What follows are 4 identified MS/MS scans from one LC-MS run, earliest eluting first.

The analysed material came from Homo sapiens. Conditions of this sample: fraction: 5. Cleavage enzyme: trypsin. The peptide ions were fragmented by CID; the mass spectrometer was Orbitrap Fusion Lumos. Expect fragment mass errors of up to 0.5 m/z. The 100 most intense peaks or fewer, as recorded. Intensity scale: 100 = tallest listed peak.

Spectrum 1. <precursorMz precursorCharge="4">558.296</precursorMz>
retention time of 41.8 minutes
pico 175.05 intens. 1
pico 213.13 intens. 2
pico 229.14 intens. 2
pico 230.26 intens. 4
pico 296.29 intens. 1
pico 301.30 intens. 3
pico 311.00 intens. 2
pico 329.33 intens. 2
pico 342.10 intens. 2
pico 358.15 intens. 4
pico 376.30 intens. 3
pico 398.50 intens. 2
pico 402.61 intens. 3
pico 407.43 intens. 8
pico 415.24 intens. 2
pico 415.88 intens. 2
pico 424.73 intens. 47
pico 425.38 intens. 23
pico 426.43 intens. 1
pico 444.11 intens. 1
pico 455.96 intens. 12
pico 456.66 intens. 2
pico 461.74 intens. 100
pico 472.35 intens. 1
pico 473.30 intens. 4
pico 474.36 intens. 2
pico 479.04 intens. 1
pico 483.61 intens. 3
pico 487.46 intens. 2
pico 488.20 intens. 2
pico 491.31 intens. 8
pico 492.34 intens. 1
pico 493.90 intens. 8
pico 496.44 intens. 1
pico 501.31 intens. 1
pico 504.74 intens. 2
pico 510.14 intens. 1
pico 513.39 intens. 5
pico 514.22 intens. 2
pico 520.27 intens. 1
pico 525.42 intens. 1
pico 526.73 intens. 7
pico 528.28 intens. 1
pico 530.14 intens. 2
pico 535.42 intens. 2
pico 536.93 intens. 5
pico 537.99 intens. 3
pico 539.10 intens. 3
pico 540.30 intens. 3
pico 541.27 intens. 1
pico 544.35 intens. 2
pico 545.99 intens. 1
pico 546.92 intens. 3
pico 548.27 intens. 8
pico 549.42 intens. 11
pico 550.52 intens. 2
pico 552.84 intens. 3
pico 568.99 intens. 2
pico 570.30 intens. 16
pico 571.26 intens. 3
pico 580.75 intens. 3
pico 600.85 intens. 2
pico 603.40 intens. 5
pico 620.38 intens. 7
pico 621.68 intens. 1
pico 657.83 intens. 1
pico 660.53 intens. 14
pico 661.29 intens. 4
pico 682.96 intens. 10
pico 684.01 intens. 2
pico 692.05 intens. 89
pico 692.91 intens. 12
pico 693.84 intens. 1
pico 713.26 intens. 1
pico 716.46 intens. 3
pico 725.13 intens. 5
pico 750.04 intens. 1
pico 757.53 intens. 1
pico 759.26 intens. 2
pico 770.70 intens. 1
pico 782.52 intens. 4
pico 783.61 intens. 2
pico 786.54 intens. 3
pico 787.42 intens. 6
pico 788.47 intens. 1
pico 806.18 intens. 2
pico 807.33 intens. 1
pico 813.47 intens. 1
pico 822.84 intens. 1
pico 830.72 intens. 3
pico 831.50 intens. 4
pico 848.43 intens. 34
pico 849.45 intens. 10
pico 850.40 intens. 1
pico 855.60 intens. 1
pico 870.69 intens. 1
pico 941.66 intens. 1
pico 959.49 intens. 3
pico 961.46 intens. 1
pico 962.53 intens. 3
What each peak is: 376.30 [y1], 491.31 [y2], 620.38 [y3], 848.43 [y5], 424.73 [y5++], 660.53 [y7++], 725.13 [y8++], 358.15 [b1], 570.30 [b3], 513.39 [b7++], 692.05 [b8++], 473.30 [y2-H2O], 682.96 [b8-H2O++], 474.36 [y2-H2O 13C], 492.34 [y2 13C], 571.26 [b3 13C], 849.45 [y5 13C]
Top candidate: [TMT6plex]-QPDPDENK[TMT6plex]PMEDK[TMT6plex]
Est. probability: 99%

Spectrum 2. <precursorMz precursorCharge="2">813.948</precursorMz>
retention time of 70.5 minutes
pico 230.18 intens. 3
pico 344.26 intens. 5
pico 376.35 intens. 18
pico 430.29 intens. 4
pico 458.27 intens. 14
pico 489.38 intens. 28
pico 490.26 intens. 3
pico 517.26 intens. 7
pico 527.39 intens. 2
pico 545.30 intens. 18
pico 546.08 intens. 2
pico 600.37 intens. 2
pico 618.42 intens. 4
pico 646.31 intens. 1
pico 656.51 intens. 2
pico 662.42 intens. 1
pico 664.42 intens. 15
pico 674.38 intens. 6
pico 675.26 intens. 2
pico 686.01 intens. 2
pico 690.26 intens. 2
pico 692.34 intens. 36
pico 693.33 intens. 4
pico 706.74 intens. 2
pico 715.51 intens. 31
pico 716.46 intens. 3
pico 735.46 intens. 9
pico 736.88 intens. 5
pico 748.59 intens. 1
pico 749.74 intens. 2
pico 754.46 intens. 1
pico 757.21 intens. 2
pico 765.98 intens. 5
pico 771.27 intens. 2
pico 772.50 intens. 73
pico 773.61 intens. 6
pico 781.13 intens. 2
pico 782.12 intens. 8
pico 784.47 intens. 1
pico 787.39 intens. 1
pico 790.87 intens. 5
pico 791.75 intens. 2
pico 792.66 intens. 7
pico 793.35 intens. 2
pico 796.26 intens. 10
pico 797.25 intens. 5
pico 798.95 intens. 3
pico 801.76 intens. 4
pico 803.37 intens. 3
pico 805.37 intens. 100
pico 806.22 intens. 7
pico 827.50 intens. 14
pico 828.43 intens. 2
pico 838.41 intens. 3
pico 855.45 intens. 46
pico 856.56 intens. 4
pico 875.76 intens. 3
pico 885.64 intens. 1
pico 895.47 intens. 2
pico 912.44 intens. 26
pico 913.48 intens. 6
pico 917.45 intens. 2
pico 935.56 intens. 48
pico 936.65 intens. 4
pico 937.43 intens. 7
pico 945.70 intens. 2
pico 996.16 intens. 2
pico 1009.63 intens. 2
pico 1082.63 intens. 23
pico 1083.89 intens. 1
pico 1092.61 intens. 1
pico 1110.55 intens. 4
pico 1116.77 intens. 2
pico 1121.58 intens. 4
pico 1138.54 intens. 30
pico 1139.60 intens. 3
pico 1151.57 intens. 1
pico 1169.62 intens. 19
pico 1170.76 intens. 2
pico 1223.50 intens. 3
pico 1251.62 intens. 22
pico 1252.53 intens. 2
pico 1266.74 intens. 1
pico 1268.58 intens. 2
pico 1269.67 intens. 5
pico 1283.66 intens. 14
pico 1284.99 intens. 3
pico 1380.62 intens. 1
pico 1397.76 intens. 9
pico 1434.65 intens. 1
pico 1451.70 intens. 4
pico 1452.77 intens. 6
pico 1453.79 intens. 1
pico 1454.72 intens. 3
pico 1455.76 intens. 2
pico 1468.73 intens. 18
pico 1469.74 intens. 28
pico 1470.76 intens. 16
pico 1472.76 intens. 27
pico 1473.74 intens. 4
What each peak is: 376.35 [y1], 489.38 [y2], 618.42 [y3], 715.51 [y4], 772.50 [y5], 935.56 [y6], 1082.63 [y7], 1169.62 [y8], 1283.66 [y9], 344.26 [b1], 458.27 [b2], 545.30 [b3], 692.34 [b4], 855.45 [b5], 912.44 [b6], 1138.54 [b8], 1251.62 [b9], 600.37 [y3-H2O], 674.38 [b4-H2O], 838.41 [b5-NH3], 895.47 [b6-NH3], 1121.58 [b8-NH3], 430.29 [a2], 517.26 [a3], 664.42 [a4], 827.50 [a5], 1110.55 [a8], 805.37 [precursor-H2O++], 490.26 [y2 13C], 693.33 [b4 13C], 716.46 [y4 13C], 773.61 [y5 13C], 856.56 [b5 13C], 913.48 [b6 13C], 936.65 [y6 13C], 1139.60 [b8 13C], 1170.76 [y8 13C], 1252.53 [b9 13C]
Top candidate: [TMT6plex]-NNSFYGPELK[TMT6plex]
Est. probability: 99%

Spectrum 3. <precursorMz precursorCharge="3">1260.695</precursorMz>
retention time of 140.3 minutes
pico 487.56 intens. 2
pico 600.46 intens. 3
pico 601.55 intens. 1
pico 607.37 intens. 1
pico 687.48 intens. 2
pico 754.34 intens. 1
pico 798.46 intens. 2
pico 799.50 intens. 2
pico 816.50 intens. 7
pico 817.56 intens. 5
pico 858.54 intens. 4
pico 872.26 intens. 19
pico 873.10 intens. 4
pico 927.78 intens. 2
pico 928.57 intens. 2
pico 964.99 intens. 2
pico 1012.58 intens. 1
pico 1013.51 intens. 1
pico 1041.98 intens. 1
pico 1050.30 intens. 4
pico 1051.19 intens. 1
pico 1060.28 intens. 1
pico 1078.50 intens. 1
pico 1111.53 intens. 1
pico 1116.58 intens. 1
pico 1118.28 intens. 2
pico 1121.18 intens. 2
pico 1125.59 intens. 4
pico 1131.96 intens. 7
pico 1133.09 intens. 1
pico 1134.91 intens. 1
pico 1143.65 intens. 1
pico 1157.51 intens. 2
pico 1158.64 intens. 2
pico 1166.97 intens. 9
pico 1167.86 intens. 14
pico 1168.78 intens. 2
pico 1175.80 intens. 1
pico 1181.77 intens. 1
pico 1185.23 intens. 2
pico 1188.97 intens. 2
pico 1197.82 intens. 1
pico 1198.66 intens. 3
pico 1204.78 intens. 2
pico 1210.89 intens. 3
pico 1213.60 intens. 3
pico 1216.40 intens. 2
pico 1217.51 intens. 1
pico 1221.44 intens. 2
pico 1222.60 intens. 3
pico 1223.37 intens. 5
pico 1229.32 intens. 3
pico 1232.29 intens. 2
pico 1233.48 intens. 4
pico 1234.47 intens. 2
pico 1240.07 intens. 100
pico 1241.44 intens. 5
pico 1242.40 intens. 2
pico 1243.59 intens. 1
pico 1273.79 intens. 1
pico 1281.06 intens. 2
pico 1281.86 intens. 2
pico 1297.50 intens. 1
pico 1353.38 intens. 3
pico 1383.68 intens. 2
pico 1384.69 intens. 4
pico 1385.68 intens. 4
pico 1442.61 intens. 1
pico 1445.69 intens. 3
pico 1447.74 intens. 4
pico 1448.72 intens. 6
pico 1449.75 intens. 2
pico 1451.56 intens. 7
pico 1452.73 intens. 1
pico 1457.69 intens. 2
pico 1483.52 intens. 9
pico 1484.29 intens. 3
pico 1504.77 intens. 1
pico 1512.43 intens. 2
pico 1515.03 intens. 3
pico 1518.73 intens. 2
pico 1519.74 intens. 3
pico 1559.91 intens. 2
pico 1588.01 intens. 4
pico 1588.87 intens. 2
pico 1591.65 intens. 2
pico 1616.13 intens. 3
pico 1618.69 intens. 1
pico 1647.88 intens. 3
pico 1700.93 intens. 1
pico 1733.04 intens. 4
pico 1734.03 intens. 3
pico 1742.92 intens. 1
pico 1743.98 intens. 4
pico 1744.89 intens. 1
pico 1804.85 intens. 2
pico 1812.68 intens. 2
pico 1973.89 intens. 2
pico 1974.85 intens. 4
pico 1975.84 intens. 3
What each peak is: 1221.44 [y11], 1447.74 [y13], 927.78 [y17++], 1384.69 [y23++], 600.46 [b4], 687.48 [b5], 816.50 [b6], 1125.59 [b9], 872.26 [b12++], 1050.30 [b16++], 1166.97 [b18++], 1743.98 [b29-H2O++], 601.55 [b4 13C]
Top candidate: [TMT6plex]-SAVLSEPVLFLK[TMT6plex]PSTAYAPEGSPILM[Oxidation]PAYTR
Est. probability: 99%

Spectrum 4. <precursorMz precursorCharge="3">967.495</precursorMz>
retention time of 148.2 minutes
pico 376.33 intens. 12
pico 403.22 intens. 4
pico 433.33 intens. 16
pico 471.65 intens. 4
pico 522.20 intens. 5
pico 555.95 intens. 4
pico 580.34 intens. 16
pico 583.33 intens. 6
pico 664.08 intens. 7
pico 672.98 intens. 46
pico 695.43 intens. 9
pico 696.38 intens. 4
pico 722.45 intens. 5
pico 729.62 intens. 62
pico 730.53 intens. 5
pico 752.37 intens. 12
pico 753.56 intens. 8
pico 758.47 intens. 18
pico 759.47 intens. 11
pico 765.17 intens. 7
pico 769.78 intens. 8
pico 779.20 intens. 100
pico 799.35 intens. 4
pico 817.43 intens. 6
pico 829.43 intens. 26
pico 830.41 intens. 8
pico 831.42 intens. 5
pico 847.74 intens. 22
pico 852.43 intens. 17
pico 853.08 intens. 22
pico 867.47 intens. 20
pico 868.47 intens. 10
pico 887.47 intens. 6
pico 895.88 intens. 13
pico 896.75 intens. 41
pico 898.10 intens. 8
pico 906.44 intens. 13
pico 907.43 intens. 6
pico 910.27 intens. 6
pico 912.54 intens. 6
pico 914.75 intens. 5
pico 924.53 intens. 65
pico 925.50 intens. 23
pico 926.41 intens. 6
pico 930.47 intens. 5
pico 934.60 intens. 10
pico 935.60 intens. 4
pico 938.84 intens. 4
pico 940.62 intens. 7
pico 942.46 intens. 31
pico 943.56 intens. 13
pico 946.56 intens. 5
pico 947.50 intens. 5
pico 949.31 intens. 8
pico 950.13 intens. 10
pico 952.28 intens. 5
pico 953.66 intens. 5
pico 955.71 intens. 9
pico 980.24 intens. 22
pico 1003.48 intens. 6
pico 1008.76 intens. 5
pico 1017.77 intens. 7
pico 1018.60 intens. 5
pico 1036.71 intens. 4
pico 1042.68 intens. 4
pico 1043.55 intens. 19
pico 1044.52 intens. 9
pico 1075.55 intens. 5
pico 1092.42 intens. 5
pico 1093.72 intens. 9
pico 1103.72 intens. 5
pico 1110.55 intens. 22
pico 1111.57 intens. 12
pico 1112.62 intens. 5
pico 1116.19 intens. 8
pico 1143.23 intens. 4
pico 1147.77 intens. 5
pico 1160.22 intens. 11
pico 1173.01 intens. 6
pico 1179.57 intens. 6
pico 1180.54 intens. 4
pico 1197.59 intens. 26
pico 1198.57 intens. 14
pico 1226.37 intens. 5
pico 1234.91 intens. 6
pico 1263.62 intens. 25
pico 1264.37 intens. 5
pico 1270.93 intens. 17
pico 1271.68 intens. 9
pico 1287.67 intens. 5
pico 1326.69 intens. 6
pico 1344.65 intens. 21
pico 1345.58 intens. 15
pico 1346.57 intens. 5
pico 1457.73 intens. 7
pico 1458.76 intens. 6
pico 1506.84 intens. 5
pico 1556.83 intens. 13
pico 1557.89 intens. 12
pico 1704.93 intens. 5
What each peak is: 376.33 [y1], 433.33 [y2], 580.34 [y3], 695.43 [y4], 752.37 [y5], 867.47 [y6], 924.53 [y7], 1110.55 [y8], 555.95 [y8++], 1197.59 [y9], 722.45 [y11++], 1036.71 [y17++], 758.47 [b5], 829.43 [b6], 942.46 [b7], 1043.55 [b8], 1287.67 [b10], 672.98 [b11++], 1457.73 [b12], 729.62 [b12++], 852.43 [b14++], 895.88 [b15++], 1103.72 [b19++], 906.44 [y7-H2O], 779.20 [y12++ or b13++], 980.24 [y16++ or b16-H2O++], 1344.65 [y10 or b11], 1556.83 [y12 or b13], 696.38 [y4 13C], 759.47 [b5 13C], 830.41 [b6 13C], 868.47 [y6 13C], 943.56 [b7 13C], 1044.52 [b8 13C], 1111.57 [y8 13C], 1198.57 [y9 13C], 1458.76 [b12 13C]
Top candidate: [TMT6plex]-DAQTLALTDEGLVFSWGDGDFGK[TMT6plex]
Est. probability: 99%